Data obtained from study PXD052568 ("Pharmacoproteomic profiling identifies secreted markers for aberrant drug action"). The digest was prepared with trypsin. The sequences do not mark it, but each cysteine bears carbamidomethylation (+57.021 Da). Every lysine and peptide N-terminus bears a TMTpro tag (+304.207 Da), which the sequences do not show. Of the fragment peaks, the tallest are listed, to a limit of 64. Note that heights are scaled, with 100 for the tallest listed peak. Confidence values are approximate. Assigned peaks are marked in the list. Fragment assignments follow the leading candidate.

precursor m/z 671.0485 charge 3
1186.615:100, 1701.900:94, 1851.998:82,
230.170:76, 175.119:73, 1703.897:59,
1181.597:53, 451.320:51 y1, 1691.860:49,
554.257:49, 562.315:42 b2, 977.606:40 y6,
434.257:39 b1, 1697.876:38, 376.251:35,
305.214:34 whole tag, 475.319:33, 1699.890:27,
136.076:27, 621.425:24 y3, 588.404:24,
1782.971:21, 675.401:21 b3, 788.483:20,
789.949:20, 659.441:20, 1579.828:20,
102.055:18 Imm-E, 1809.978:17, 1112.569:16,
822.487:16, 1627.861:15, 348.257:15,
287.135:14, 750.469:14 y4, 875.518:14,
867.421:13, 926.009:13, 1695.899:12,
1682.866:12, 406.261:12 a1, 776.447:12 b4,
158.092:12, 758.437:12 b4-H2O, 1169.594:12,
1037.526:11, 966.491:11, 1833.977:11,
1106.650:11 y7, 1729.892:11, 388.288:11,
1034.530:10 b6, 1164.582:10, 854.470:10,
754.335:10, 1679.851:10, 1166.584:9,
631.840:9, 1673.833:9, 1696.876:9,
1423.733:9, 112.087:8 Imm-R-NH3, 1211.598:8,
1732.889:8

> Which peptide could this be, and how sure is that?
EQLTEEAREGIK
P(correct): 99%
Close rivals: none in contention

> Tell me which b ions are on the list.
b1, b2, b3, b4 and b6.